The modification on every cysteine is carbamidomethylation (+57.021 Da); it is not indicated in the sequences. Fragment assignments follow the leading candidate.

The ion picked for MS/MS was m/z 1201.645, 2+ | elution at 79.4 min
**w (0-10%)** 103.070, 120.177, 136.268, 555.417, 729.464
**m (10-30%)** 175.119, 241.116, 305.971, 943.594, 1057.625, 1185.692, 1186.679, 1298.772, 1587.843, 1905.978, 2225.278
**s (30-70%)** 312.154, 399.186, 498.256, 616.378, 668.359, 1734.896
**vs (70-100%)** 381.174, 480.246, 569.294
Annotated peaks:
175.119: y1
616.378: y5
729.464: y6
943.594: y8
1057.625: y9
1185.692: y10
1298.772: y11
1587.843: y13
1734.896: y14
241.116: b2
312.154: b3
399.186: b4
498.256: b5
569.294: b6
668.359: b7
381.174: b4-H2O
480.246: b5-H2O
Hits:
  [+26.0157]-VDASVAVFCEIQNTLINTLIR: good
Modifications: an acetaldehyde adduct on the N-terminus | Backbone bonds with an ion: 14 of 20 | Protein match: Short/branched chain specific acyl-CoA dehydrogenase, mitochondrial (ACADSB, P45954) | Precursor neutral mass: 2401.275 Da

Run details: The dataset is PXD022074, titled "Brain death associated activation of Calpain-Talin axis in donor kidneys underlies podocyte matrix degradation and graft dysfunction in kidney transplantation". This sample is of Homo sapiens origin. Sample conditions: run type: fraction series; material: kidney cortex biopsy, pooled; fraction: gel slice 16. The peptides result from digestion with trypsin. Note that the instrument was Q Exactive HF.